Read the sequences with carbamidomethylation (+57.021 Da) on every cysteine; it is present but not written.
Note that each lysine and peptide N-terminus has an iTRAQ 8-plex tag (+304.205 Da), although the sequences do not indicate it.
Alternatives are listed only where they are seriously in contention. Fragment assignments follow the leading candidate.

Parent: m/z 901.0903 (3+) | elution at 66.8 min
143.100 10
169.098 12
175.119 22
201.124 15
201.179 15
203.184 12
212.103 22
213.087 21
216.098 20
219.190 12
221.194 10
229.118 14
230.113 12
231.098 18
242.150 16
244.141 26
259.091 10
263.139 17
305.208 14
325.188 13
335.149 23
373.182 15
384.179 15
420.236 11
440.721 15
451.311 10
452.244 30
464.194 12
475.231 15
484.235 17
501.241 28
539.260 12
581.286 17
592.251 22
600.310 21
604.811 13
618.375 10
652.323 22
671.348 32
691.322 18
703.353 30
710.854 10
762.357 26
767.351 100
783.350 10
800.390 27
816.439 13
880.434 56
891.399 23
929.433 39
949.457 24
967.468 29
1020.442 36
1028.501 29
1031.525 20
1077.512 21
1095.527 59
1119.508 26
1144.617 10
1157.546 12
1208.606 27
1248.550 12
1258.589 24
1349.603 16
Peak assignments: 1020.442: y8; 452.244: b1; 1119.508: y9; 762.357: y6; 891.399: y7; 335.149: y2; 592.251: y4; 175.119: y1; 691.322: y5; 581.286: b2; 1248.550: y10; 464.194: y3; 783.350: b4
Leading candidate: M[Oxidation]ESDLTQLQSEVEEAVQECR
Est. probability: 0.99
Mods: oxidation on M1 | Elemental formula: C102[13C]7H181N30[15N]O44S2 | Share of listed intensity explained: 21% | Bonds covered: 13 of 19 | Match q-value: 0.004 | Neutral mass: 2700.249 Da

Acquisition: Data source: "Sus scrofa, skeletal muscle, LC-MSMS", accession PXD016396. Source species: Sus scrofa domesticus. Sample details: run type: fraction series; strain: Duroc x Landrace x Large White crossbred; material: longissimus dorsi skeletal muscle; multiplexed diets: control (1.31% lysine), lysine deficiency (0.83% lysine), lysine rescue, pooled reference; fraction: 8. enzyme=trypsin. The peptide ions were fragmented by HCD; the mass spectrometer was Orbitrap Fusion.